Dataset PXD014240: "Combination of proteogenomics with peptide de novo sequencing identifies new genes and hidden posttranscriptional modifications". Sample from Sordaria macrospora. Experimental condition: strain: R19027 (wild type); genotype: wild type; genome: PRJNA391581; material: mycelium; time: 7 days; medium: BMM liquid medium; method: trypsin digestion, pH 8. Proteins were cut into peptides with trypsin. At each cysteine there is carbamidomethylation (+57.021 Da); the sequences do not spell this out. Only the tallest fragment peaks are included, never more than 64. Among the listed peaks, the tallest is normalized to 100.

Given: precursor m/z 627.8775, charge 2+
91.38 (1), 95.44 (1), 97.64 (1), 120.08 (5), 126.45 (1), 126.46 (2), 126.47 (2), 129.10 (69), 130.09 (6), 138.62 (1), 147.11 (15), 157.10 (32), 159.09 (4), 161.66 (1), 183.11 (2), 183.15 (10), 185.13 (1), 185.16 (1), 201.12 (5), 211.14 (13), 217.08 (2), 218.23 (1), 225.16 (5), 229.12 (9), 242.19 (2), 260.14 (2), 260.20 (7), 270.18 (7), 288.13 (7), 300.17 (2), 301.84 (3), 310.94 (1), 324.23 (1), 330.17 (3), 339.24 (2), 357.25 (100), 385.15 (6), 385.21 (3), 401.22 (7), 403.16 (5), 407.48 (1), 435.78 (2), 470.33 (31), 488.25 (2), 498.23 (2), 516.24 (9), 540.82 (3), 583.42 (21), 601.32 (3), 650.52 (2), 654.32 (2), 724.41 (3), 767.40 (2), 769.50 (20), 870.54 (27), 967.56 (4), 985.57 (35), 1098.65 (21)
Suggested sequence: GVLDTWLLPLK (prob. 99%)
Formula: C61H99N13O15 | Monoisotopic mass: 1253.7384 Da | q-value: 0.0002 | Protein: Carbonic anhydrase (cas1, C1L335) | Protein positions: 118-128 | Protein's organism: Sordaria macrospora | Measured neutral mass: 1253.740 Da | Peptide ends: one end was not made by the enzyme | Order not shown by the fragments: G1-V2
Fragment annotation:
91.38 1 ?
95.44 1 ?
97.64 1 ?
120.08 5 ?
126.45 1 ?
126.46 2 ?
126.47 2 ?
129.10 69 a2
130.09 6 y1-NH3
138.62 1 ?
147.11 15 y1
157.10 32 b2
159.09 4 immonium W
161.66 1 ?
183.11 2 ?
183.15 10 int LP-CO
185.13 1 ?
185.16 1 ?
201.12 5 int LD-CO
211.14 13 int LP
217.08 2 int DT
218.23 1 ?
225.16 5 ?
229.12 9 int LD
242.19 2 a3
260.14 2 int TW-CO
260.20 7 y2
270.18 7 b3
288.13 7 int TW
300.17 2 int WL
301.84 3 ?
310.94 1 ?
324.23 1 int LLP
330.17 3 int LDT
339.24 2 y3-H2O
357.25 100 y3
385.15 6 int DTW-H2O
385.21 3 b4
401.22 7 int TWL
403.16 5 int DTW
407.48 1 ?
435.78 2 y7++
470.33 31 y4
488.25 2 ?
498.23 2 ?
516.24 9 int LDTW
540.82 3 y9-H2O++
583.42 21 y5
601.32 3 ?
650.52 2 ?
654.32 2 b6-H2O
724.41 3 ?
767.40 2 b7-H2O
769.50 20 y6
870.54 27 y7
967.56 4 y8-H2O
985.57 35 y8
1098.65 21 y9